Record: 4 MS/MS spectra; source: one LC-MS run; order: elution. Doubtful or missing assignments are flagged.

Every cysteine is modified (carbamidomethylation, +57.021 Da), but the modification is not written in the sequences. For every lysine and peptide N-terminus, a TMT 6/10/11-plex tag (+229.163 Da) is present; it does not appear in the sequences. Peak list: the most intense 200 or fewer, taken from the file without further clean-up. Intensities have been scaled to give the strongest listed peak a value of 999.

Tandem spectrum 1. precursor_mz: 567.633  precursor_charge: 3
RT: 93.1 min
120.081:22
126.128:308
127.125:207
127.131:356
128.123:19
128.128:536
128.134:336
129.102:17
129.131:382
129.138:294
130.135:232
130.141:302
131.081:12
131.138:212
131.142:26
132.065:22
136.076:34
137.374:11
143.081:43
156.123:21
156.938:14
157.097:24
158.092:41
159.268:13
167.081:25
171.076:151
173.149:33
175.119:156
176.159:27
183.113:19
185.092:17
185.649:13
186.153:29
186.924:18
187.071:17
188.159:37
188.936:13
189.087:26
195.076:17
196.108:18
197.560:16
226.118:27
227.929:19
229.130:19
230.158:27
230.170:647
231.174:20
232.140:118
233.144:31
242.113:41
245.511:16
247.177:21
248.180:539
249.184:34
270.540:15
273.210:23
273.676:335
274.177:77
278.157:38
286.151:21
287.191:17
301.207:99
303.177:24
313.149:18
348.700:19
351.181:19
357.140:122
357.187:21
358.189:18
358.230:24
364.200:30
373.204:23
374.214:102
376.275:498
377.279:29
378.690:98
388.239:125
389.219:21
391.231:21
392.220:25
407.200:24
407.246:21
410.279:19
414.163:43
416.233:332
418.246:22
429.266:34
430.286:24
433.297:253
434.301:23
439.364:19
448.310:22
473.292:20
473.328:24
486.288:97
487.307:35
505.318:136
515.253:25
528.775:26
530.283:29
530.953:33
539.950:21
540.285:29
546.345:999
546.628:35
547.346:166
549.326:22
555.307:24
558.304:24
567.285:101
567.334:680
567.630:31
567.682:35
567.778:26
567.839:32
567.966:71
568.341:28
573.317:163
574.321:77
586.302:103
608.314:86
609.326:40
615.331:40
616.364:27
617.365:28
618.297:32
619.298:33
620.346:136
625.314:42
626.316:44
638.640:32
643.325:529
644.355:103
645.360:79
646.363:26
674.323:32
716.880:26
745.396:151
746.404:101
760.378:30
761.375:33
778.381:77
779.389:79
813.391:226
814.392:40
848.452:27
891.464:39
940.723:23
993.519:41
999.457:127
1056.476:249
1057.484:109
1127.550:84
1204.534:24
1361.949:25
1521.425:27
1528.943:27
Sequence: GEP[+15.9949]GGP[+15.9949]GADGVP[+15.9949]GK - 0.75
Fragment ions:
376.275	y1+ +K
433.297	y2+ +G
546.345	y3+ +P[+15.9949]
273.676	y3++
287.191	b1+ +G
416.233	b2+ +E
586.302	b4+ +P[+15.9949]G
643.325	b5+ +G
813.391	b7+ +P[+15.9949]G
999.457	b9+ +AD
1056.476	b10+ +G
625.314	b5-H2O+
388.239	a2+
558.304	a4+
615.331	a5+
567.630	p+++
129.102	int GV-CO
143.081	int P[+15.9949]G-CO
157.097	int GV
171.076	int P[+15.9949]G
187.071	int AD
242.113	int P[+15.9949]GA
357.140	int EP[+15.9949]GG
414.163	int P[+15.9949]GADG
230.170	tag ion
126.128	tag reporter
127.125	tag reporter
127.131	tag reporter
128.123	tag reporter
128.128	tag reporter
128.134	tag reporter
129.131	tag reporter
129.138	tag reporter
130.135	tag reporter
130.141	tag reporter
131.138	tag reporter
131.142	tag reporter
231.174	tag ion isotope
274.177	y3++ isotope
377.279	y1+ isotope
434.301	y2+ isotope
547.346	y3+ isotope
814.392	b7+ isotope
1057.484	b10+ isotope

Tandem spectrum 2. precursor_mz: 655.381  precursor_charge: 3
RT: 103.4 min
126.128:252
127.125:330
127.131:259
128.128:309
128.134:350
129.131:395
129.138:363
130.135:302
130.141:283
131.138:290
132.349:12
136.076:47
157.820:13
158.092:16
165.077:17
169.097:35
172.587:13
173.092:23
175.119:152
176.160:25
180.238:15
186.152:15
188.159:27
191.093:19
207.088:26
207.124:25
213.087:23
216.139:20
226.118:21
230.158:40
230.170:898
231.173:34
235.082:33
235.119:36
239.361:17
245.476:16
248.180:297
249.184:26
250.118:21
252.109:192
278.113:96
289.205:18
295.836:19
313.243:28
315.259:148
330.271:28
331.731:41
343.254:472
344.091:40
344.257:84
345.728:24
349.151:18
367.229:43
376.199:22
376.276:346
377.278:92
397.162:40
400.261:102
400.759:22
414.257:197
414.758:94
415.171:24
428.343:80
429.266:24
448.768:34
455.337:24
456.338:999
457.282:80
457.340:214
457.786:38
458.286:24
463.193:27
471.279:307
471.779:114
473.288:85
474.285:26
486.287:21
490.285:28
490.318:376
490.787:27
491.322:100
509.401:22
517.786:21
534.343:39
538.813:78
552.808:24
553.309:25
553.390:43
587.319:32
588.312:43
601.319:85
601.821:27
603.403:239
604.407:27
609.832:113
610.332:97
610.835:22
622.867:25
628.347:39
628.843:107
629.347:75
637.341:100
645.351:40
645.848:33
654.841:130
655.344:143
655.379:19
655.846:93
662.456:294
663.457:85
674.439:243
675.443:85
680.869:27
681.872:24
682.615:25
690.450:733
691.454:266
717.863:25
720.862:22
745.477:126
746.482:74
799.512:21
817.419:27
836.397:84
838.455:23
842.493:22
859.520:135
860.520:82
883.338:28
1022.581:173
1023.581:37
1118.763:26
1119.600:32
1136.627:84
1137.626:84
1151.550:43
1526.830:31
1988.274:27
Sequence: IIPHHNYNAAINK with an M+1 precursor - 0.99
Mods: only the fixed ones
Explained intensity: 80%
Cleavages seen: 12 of 12
Protein: Coagulation factor IX (F9, P00740)
Species: Homo sapiens
Order not fixed by the main ion series: none
Fragment ions:
376.276	y1+ +K
490.318	y2+ +N
603.403	y3+ +I
674.439	y4+ +A
745.477	y5+ +A
859.520	y6+ +N
1022.581	y7+ +Y
1136.627	y8+ +N
637.341	y9++ +H
343.254	b1+ +I
456.338	b2+ +I
553.390	b3+ +P
690.450	b4+ +H
345.728	b4++
414.257	b5++ +H
471.279	b6++ +N
552.808	b7++ +Y
609.832	b8++ +N
645.351	b9++ +A
680.869	b10++ +A
473.288	y2-NH3+
842.493	y6-NH3+
1119.600	y8-NH3+
601.319	b8-NH3++
315.259	a1+
428.343	a2+
662.456	a4+
207.124	int PH-CO
235.119	int PH
250.118	int NY-CO
252.109	int HN
278.113	int NY
349.151	int YNA
415.171	int HNY
463.193	int NYNA
136.076	Y immonium
230.170	tag ion
126.128	tag reporter
127.125	tag reporter
127.131	tag reporter
128.128	tag reporter
128.134	tag reporter
129.131	tag reporter
129.138	tag reporter
130.135	tag reporter
130.141	tag reporter
131.138	tag reporter
231.173	tag ion isotope
344.257	b1+ isotope
377.278	y1+ isotope
414.758	b5++ isotope
457.340	b2+ isotope
471.779	b6++ isotope
491.322	y2+ isotope
553.309	b7++ isotope
601.821	b8-NH3++ isotope
604.407	y3+ isotope
610.332	b8++ isotope
610.835	b8++ 2nd isotope
645.848	b9++ isotope
663.457	a4+ isotope
675.443	y4+ isotope
691.454	b4+ isotope
746.482	y5+ isotope
860.520	y6+ isotope
1023.581	y7+ isotope
1137.626	y8+ isotope

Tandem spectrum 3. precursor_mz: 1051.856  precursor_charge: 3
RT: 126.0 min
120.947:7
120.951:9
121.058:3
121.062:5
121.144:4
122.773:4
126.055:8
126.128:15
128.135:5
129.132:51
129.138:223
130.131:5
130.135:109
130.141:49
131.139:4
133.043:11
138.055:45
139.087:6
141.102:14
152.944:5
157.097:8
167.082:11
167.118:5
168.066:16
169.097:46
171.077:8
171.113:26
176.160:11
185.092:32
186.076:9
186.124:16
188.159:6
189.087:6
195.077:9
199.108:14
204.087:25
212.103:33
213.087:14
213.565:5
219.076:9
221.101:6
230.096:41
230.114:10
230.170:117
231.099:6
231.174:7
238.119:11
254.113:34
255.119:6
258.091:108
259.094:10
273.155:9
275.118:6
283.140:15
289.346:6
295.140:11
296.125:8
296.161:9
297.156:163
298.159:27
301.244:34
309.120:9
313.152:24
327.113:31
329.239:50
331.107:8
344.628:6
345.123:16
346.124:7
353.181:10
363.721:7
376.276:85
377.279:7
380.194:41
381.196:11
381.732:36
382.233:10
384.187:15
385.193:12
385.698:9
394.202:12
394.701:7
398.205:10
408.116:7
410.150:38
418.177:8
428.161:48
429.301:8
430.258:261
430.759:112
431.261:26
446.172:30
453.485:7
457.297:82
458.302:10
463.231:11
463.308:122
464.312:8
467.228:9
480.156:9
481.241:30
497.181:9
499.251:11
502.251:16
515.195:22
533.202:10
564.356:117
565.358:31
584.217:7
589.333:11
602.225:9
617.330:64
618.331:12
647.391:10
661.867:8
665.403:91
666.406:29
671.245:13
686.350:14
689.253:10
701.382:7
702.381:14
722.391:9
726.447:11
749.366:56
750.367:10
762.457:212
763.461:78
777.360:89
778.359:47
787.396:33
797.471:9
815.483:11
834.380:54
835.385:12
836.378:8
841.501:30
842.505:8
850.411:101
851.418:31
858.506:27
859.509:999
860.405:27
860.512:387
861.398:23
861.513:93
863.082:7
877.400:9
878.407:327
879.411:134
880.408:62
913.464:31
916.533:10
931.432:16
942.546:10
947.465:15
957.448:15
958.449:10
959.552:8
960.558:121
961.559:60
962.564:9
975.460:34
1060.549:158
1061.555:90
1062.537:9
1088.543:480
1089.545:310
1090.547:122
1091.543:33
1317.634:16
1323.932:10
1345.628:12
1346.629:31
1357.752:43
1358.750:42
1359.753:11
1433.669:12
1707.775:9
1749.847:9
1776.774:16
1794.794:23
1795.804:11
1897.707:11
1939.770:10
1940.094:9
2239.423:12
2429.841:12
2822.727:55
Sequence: VQCCTPLPCSTSSSPAQTTPPTTSK with an M+2 precursor - 0.99
Mods: only the fixed ones
Explained intensity: 85%
Cleavages seen: 17 of 24
Protein: Mucin-5AC (MUC5AC, P98088)
Species: Homo sapiens
Order not fixed by the main ion series: P8-C9, S10-S13, P15-T18
Fragment ions:
376.276	y1+ +K
463.308	y2+ +S
564.356	y3+ +T
665.403	y4+ +T
762.457	y5+ +P
381.732	y5++
859.509	y6+ +P
430.258	y6++
960.558	y7+ +T
1357.752	y11+
329.239	b1+ +V
457.297	b2+ +Q
617.330	b3+ +C
777.360	b4+ +C
878.407	b5+ +T
975.460	b6+ +P
1088.543	b7+ +L
1345.628	b9+ +PC
1707.775	b13+
1794.794	b14+ +S
647.391	y4-H2O+
841.501	y6-H2O+
942.546	y7-H2O+
957.448	b6-H2O+
301.244	a1+
429.301	a2+
589.333	a3+
749.366	a4+
850.411	a5+
947.465	a6+
1060.549	a7+
1317.634	a9+
141.102	int PA-CO
157.097	int SP-CO
167.082	int SP-H2O
169.097	int PA
171.077	int ST-H2O
171.113	int TP-CO
185.092	int SP
189.087	int ST
199.108	int TP
212.103	int QT-H2O
230.096	int PC-CO
230.114	int QT
258.091	int PC
296.161	int TPP
297.156	int PAQ
327.113	int PCS-H2O
345.123	int PCS
384.187	int SPAQ
398.205	int PAQT
446.172	int PCST
499.251	int PAQTT
533.202	int PCSTS
133.043	C(cam) immonium
230.170	tag ion
126.128	tag reporter
128.135	tag reporter
129.132	tag reporter
129.138	tag reporter
130.131	tag reporter
130.135	tag reporter
130.141	tag reporter
131.139	tag reporter
231.099	int PC-CO isotope
231.174	tag ion isotope
259.094	int PC isotope
298.159	int PAQ isotope
346.124	int PCS isotope
377.279	y1+ isotope
382.233	y5++ isotope
430.759	y6++ isotope
431.261	y6++ 2nd isotope
458.302	b2+ isotope
464.312	y2+ isotope
565.358	y3+ isotope
618.331	b3+ isotope
666.406	y4+ isotope
750.367	a4+ isotope
763.461	y5+ isotope
778.359	b4+ isotope
842.505	y6-H2O+ isotope
851.418	a5+ isotope
860.512	y6+ isotope
861.513	y6+ 2nd isotope
879.411	b5+ isotope
880.408	b5+ 2nd isotope
958.449	b6-H2O+ isotope
961.559	y7+ isotope
962.564	y7+ 2nd isotope
1061.555	a7+ isotope
1089.545	b7+ isotope
1090.547	b7+ 2nd isotope
1091.543	b7+ 3rd isotope
1346.629	b9+ isotope
1358.750	y11+ isotope
1359.753	y11+ 2nd isotope
1795.804	b14+ isotope

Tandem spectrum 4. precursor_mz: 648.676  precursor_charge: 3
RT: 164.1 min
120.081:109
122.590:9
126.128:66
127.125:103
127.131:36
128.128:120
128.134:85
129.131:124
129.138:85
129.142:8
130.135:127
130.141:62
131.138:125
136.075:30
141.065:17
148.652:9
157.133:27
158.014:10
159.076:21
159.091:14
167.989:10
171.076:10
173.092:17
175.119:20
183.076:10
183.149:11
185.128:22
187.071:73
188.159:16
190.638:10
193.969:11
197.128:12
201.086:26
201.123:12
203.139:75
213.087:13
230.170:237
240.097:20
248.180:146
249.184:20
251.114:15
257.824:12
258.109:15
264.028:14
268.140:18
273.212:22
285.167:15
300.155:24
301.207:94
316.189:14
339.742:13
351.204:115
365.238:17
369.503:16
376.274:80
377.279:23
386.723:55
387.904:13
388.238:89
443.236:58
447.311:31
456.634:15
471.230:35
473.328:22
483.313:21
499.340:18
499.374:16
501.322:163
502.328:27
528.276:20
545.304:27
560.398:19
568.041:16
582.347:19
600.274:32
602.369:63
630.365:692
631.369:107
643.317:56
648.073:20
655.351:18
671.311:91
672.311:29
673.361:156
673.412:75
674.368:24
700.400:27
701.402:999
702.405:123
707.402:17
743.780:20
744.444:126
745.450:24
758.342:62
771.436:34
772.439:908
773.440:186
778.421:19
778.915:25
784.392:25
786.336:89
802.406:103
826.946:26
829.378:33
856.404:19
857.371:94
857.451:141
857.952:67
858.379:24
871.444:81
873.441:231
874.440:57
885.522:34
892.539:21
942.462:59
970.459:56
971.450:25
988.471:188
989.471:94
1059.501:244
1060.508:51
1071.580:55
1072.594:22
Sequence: ASLEAAIADAEQRGELA - 0.99
Mods: only the fixed ones
Explained intensity: 76%
Cleavages seen: 14 of 16
Protein: Keratin, type II cytoskeletal 8 (KRT8, P05787)
Species: Homo sapiens
Termini: one end was not made by the enzyme
Order not fixed by the main ion series: G14-E15, L16-A17
Fragment ions:
203.139	y2+ +LA
545.304	y5+ +RGE
673.361	y6+ +Q
802.406	y7+ +E
873.441	y8+ +A
988.471	y9+ +D
1059.501	y10+ +A
301.207	b1+ +A
388.238	b2+ +S
501.322	b3+ +L
630.365	b4+ +E
701.402	b5+ +A
772.439	b6+ +A
885.522	b7+ +I
1071.580	b9+ +AD
778.421	b13++
871.444	b15++ +GE
185.128	y2-H2O+
528.276	y5-NH3+
655.351	y6-H2O+
784.392	y7-H2O+
970.459	y9-H2O+
971.450	y9-NH3+
483.313	b3-H2O+
273.212	a1+
473.328	a3+
602.369	a4+
673.412	a5+
744.444	a6+
159.076	int AD-CO
173.092	int EA-CO
183.076	int EA-H2O
187.071	int AD
201.086	int EA
201.123	int SL
240.097	int EQ-H2O
258.109	int EQ
285.167	int QR
300.155	int IAD
471.230	int EQRG
230.170	tag ion
126.128	tag reporter
127.125	tag reporter
127.131	tag reporter
128.128	tag reporter
128.134	tag reporter
129.131	tag reporter
129.138	tag reporter
129.142	tag reporter
130.135	tag reporter
130.141	tag reporter
131.138	tag reporter
502.328	b3+ isotope
631.369	b4+ isotope
674.368	y6+ isotope
702.405	b5+ isotope
745.450	a6+ isotope
773.440	b6+ isotope
874.440	y8+ isotope
989.471	y9+ isotope
1060.508	y10+ isotope

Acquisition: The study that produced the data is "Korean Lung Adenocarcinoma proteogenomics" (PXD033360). The biological source of the sample is Homo sapiens. Proteogenomic study of lung adenocarcinoma in never-smokers lacking EGFR and ALK alterations, integrating genome, transcriptome and TMT-based proteome and phosphoproteome of tumors and adjacent normal tissue. Tumors were classified into proliferation, immune, angiogenesis and metabolism subgroups with distinct outcomes. Each run is one high-pH fraction of a TMT 10-plex set mixing several patients' samples. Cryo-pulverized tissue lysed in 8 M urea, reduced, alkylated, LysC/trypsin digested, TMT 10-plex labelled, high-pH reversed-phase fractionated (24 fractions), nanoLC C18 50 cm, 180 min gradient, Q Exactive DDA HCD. The sample: material: lung tissue; clinical group: never-smoker lung adenocarcinoma without EGFR or ALK alteration; extract: tryptic peptides, high-pH reversed-phase fraction, global proteome; fraction: 20. Proteolysis: trypsin. Recorded with HCD fragmentation (instrument: Q Exactive).